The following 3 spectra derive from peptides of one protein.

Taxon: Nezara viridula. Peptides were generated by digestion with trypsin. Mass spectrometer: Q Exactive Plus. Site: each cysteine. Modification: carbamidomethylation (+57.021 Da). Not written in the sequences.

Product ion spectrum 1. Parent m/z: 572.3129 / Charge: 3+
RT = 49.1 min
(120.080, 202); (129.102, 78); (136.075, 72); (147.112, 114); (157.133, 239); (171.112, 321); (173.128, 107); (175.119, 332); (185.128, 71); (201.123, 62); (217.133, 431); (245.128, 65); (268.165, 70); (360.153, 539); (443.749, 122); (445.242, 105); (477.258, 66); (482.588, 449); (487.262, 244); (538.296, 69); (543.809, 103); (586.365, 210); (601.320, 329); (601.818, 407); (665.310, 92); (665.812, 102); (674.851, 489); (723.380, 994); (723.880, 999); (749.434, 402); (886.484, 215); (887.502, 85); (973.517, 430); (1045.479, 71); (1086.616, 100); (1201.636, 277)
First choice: LGVPFDISHYNALLR
Chance of being right: 99%
Runners-up: none
Peak annotations:
120.08,immonium F
136.08,immonium Y
157.13,internal AL-CO
171.11,b2
173.13,internal IS-CO
175.12,y1
185.13,internal AL
201.12,internal IS
217.13,internal PF-CO
245.13,internal PF
360.15,internal PFD
443.75,y7 2+
482.59,y12 3+
487.26,y8 2+
543.81,y9 2+
586.37,y5
601.32,y10 2+
601.82,y10 2+ 13C
674.85,y11 2+
723.38,y12 2+
723.88,y12 2+ 13C
749.43,y6
886.48,y7
973.52,y8
1086.62,y9
1201.64,y10

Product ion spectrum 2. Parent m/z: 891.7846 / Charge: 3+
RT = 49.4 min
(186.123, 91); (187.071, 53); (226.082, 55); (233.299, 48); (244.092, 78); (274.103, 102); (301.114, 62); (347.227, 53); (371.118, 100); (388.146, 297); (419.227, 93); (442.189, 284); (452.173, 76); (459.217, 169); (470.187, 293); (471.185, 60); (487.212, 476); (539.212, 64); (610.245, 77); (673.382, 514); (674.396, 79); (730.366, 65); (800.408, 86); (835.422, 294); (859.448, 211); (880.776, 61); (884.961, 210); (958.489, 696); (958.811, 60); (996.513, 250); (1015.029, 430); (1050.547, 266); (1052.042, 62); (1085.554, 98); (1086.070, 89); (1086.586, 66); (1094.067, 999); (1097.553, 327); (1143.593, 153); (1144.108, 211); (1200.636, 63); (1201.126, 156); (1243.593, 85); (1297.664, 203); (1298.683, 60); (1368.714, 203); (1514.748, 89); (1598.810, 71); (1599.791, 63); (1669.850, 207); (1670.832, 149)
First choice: SGENVSAIFVATEASLTHGEPQTSLK
Chance of being right: 99%
Runners-up: none
Peak annotations:
187.07,internal GE
226.08,internal EN-H2O
244.09,internal EN
274.10,b3
301.11,internal GEN
347.23,y3
371.12,b4-NH3
388.15,b4
419.23,internal SAIF
459.22,a5
470.19,b5-NH3
487.21,b5
673.38,y6
835.42,y16 2+
859.45,y8
884.96,y17 2+
958.49,y18 2+
996.51,y9
1015.03,y19 2+
1050.55,y20 2+
1085.55,y21-NH3 2+
1094.07,y21 2+
1097.55,y10
1143.59,y22 2+
1200.64,y23 2+
1297.66,y12
1368.71,y13
1598.81,y15
1669.85,y16

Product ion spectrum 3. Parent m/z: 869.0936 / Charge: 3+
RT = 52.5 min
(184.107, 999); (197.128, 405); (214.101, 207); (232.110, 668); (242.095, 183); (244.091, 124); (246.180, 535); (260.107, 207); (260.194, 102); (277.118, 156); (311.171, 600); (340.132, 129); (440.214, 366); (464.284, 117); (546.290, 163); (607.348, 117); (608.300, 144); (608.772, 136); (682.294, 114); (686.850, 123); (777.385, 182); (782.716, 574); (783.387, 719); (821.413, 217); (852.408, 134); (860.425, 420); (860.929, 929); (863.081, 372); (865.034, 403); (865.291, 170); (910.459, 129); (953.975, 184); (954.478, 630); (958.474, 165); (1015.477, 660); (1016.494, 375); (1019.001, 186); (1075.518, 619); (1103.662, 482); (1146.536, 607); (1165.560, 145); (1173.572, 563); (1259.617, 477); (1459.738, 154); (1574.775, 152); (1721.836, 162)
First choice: QMPVNESVFNSLIMGHFQANDVK
Chance of being right: 99%
Runners-up: none
Peak annotations:
197.13,internal PV
232.11,a2
242.10,b2-H2O
244.09,internal NE
246.18,y2
260.11,b2
311.17,internal PVN
340.13,b3-NH3
440.21,internal PVNE
546.29,y5
682.29,b6-NH3
686.85,y12 2+
782.72,y21 3+
821.41,y7
852.41,y15-NH3 2+
860.93,y15 2+
863.08,p-H2O 3+
910.46,y16 2+
953.98,y17 2+
958.47,y8
1015.48,y9
1075.52,y19 2+
1146.54,b10
1173.57,y21 2+
1259.62,y11
1459.74,b13

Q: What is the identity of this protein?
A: Leucine-rich PPR motif-containing protein, mitochondrial (NEZAVI_LOCUS12361, A0A9P0HKJ4).

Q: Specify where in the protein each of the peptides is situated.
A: LGVPFDISHYNALLR (130-144), QMPVNESVFNSLIMGHFQANDVK (201-223), SGENVSAIFVATEASLTHGEPQTSLK (376-401).

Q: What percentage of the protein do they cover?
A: Covered: 64 of 1336 residues = 5%.